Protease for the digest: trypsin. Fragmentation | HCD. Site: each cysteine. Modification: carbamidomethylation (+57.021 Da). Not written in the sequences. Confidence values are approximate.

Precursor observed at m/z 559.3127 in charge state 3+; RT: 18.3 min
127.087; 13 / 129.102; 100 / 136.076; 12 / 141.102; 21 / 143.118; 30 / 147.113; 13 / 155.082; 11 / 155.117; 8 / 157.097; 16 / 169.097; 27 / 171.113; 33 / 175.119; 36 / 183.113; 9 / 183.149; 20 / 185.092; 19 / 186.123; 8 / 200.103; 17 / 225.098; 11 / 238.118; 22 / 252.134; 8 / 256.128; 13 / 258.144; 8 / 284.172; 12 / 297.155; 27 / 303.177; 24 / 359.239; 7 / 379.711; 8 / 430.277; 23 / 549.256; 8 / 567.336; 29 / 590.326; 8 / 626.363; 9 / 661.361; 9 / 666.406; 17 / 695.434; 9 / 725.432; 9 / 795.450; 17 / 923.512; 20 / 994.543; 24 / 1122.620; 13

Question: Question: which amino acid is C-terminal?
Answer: Arginine (R)

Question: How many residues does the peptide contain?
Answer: Peptide length = 16 residues.

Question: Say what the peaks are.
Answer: 175.12 is y1, 567.34 is y5, 297.16 is internal PAQ, 994.54 is y9, 430.28 is y4, 238.12 is internal ASP-H2O, 141.10 is b3-H2O²⁺, 923.51 is y8, 666.41 is y6, 795.45 is y7, 256.13 is internal ASP, 284.17 is y5²⁺, 258.14 is internal VAS, 359.24 is y3

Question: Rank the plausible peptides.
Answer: KVASPAQAQEVHAALR
Confidence: very high, 99%
Runners-up: none in contention